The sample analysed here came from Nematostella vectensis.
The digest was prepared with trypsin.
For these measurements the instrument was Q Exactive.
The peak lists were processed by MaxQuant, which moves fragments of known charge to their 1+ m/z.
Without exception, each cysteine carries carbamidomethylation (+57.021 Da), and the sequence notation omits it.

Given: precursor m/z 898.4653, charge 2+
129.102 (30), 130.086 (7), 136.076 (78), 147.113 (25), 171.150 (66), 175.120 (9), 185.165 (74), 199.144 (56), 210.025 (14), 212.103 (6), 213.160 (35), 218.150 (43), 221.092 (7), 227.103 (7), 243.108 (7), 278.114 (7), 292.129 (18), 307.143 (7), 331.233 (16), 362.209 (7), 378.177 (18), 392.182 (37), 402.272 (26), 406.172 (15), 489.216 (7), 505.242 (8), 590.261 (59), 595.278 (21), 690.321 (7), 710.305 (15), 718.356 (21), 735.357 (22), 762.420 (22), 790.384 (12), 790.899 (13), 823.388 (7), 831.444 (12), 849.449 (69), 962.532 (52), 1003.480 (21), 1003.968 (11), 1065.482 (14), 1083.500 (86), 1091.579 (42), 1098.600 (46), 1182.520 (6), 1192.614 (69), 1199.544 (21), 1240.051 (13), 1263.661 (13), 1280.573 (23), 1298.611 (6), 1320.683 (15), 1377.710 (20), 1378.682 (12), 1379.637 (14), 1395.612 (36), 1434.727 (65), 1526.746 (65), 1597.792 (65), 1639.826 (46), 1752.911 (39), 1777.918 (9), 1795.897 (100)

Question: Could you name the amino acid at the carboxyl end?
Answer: Lysine, i.e. K.

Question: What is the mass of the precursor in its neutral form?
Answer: 1794.916 Da. Working: subtract the proton mass 1.00728 from the m/z, then multiply by 2.

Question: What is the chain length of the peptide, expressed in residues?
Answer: It has 18 residues.

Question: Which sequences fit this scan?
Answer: VVYGGGATELSCSIAIAK, 99%

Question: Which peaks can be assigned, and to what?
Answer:
y1-H2O 129.102
y1-NH3 130.086
Imm-Y 136.076
y1 147.113
a2 171.150
b2 199.144
y2 218.150
internal YG 221.092
internal GGGA 243.108
internal YGG 278.114
y3 331.233
b3 362.209
y4 402.272
y7 762.420
y16-H2O(2+) 790.384
y8-H2O 831.444
y8 849.449
y9 962.532
y10 1091.579
y11 1192.614
y12 1263.661
y13 1320.683
y14 1377.710
y15 1434.727
y16 1597.792

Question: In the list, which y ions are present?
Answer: y1, y2, y3, y4, y7, y8, y9, y10, y11, y12, y13, y14, y15 and y16.